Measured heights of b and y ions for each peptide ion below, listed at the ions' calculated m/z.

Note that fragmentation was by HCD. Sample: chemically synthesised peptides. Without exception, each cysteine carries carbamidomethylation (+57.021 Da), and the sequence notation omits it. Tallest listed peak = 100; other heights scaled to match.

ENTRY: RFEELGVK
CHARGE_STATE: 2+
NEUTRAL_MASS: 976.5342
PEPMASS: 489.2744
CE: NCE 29
#	mz	Relative [%]	ion
1	147.113	64	y1
2	246.181	12	y2
3	281.635	1	b4++
4	303.203	13	y3
5	304.177	1	b2
6	338.177	4	b5++
7	366.687	4	b6++
8	416.287	22	y4
9	433.219	8	b3
10	545.329	3	y5
11	562.262	42	b4
12	674.372	2	y6
13	675.346	14	b5
14	732.367	100	b6
15	821.440	5	y7
16	831.436	75	b7
//

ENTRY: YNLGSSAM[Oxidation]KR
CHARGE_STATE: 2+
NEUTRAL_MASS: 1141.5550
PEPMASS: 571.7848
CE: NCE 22
#	mz	Relative [%]	ion
1	175.119	8	y1
2	278.114	97	b2
3	303.214	4	y2
4	376.690	6	y7++
5	391.198	29	b3
6	433.232	89	y8++
7	448.219	7	b4
8	450.249	4	y3
9	484.729	2	b9++
10	490.253	41	y9++
11	521.286	8	y4
12	535.251	4	b5
13	608.318	19	y5
14	695.350	22	y6
15	752.372	100	y7
16	865.456	48	y8
17	968.451	3	b9
18	979.499	3	y9
//

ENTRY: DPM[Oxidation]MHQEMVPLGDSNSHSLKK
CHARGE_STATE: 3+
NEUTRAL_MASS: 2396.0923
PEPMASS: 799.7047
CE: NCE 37
#	mz	Relative [%]	ion
1	147.113	34	y1
2	275.208	19	y2
3	378.644	16	b6++
4	443.165	100	b7++
5	475.324	25	y4
6	491.163	13	b4
7	508.685	37	b8++
8	593.315	14	y11++
9	612.383	27	y5
10	628.222	26	b5
11	641.841	31	y12++
12	699.415	16	y6
13	813.458	14	y7
14	885.323	81	b7
15	900.490	31	y8
16	1016.363	64	b8
17	1072.538	77	y10
18	1115.432	34	b9
19	1185.622	31	y11
20	1282.675	82	y12
//

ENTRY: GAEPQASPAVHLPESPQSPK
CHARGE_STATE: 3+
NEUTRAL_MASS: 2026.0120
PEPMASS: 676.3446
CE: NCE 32
#	mz	Relative [%]	ion
1	129.066	20	b2
2	147.113	9	y1
3	244.166	17	y2
4	258.108	6	b3
5	331.198	12	y3
6	435.222	9	y8++
7	491.764	3	y9++
8	556.309	9	y5
9	560.293	9	y10++
10	609.828	3	y11++
11	643.341	11	y6
12	645.346	3	y12++
13	693.872	25	y13++
14	737.388	18	y14++
15	772.907	25	y15++
16	836.936	11	y16++
17	869.436	100	y8
18	885.463	33	y17++
19	982.520	17	y9
20	1119.579	13	y10
21	1386.738	6	y13
//

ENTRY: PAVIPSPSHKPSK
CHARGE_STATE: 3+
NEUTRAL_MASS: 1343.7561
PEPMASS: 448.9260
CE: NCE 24
#	mz	Relative [%]	ion
1	147.113	18	y1
2	169.097	41	b2
3	268.166	32	b3
4	331.198	9	y3
5	381.250	24	b4
6	390.722	31	y7++
7	482.764	100	y9++
8	539.306	29	y10++
9	565.334	9	b6
10	588.840	37	y11++
11	624.359	35	y12++
12	683.383	7	y6
13	780.436	17	y7
14	964.521	14	y9
//

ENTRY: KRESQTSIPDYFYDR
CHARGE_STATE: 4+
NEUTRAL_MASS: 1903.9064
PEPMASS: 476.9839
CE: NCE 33
#	mz	Relative [%]	ion
1	175.119	55	y1
2	207.627	5	b3++
3	227.108	4	y3++
4	290.146	16	y2
5	300.642	7	y4++
6	365.696	1	b6++
7	382.174	1	y5++
8	409.212	19	b7++
9	414.246	27	b3
10	453.209	100	y3
11	465.754	38	b8++
12	488.214	2	y7++
13	514.280	3	b9++
14	571.794	27	b10++
15	588.272	5	y9++
16	600.278	49	y4
17	653.325	4	b11++
18	730.384	4	b6
19	763.341	19	y5
20	817.416	10	b7
21	878.368	4	y6
22	930.500	12	b8
23	1142.580	3	b10
//